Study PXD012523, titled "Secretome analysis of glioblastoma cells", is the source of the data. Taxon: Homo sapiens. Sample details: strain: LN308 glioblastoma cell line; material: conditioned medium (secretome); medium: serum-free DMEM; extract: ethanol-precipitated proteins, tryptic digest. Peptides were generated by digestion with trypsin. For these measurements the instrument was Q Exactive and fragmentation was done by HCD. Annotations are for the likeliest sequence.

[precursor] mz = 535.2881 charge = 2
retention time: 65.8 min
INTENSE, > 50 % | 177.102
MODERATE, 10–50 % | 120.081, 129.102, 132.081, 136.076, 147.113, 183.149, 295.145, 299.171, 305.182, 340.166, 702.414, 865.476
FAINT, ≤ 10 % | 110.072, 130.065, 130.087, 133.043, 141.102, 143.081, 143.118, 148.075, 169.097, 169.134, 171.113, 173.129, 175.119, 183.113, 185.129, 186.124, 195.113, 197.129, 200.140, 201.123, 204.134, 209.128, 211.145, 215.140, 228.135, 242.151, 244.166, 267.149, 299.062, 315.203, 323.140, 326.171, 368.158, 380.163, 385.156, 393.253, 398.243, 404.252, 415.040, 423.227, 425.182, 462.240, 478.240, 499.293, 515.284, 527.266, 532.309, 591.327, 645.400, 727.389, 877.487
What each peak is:
y1 +K: 147.113
y2 +G: 204.134
y3 +T: 305.182
y4 +V: 404.252
y5 +Q: 532.309
y6 +L: 645.400
y7 +G: 702.414
y8 +Y: 865.476
b2 +[+57.0215]-FY: 368.158
b3 +G: 425.182
y1-18: 129.102
y1-17: 130.087
y2-18: 186.124
y5-17: 515.284
a1: 177.102
a2: 340.166
internal-GL-28: 143.118
internal-GL: 171.113
internal-VT-28: 173.129
internal-VT-18: 183.113
internal-QV-28: 200.140
internal-VT: 201.123
internal-QV: 228.135
internal-LQ: 242.151
internal-GLQ: 299.171
imm. F: 120.081
imm. Y: 136.076
Peptide: [+57.0215]-FYGLQVTGK - 90%
Modified residues: carbamidomethylation on the N-terminus; Calculated mass: 1068.5604 Da; Precursor mass error: +1.2 ppm; Intensity explained: 69%; Bonds covered: 8 of 8; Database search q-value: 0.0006; Protein's organism: Homo sapiens; Observed mass: 1068.562 Da